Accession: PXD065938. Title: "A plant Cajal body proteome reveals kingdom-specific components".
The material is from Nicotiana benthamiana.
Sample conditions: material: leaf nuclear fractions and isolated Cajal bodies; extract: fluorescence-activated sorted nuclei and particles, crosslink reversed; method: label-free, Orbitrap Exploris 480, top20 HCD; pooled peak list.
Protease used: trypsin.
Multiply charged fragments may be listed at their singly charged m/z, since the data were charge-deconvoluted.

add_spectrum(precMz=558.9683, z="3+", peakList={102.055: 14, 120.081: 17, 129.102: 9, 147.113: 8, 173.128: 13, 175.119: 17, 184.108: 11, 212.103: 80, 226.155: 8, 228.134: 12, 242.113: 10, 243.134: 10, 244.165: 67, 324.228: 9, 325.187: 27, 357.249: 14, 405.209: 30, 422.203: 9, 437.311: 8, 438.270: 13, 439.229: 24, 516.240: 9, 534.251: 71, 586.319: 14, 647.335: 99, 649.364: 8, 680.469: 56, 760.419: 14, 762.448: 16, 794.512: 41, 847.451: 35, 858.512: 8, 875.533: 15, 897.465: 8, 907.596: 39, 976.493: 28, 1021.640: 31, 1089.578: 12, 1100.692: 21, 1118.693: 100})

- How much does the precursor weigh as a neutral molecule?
  1673.883 Da, where the mass equals 3 times (m/z − 1.00728).

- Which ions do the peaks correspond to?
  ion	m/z
imm(E)	102.055
y1	175.119
b3-H2O	242.113
y3	405.209
y4-H2O	516.240
y4	534.251
b6	586.319
y5	647.335
y6	760.419
y7	847.451
b9-H2O	897.465
y8	976.493
y9	1089.578

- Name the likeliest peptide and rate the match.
  ASTVQVLESLLETER
Certainty: confident

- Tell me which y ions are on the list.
  y1, y3, y4, y5, y6, y7, y8 and y9.

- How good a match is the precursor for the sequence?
  The calculated m/z is 558.9685, so the error is -0.3 ppm.

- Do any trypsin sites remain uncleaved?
  Zero missed sites.

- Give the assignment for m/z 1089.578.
  At m/z 1089.578: y9, corresponding to the last 9 residues (LESLLETER), charge 1+.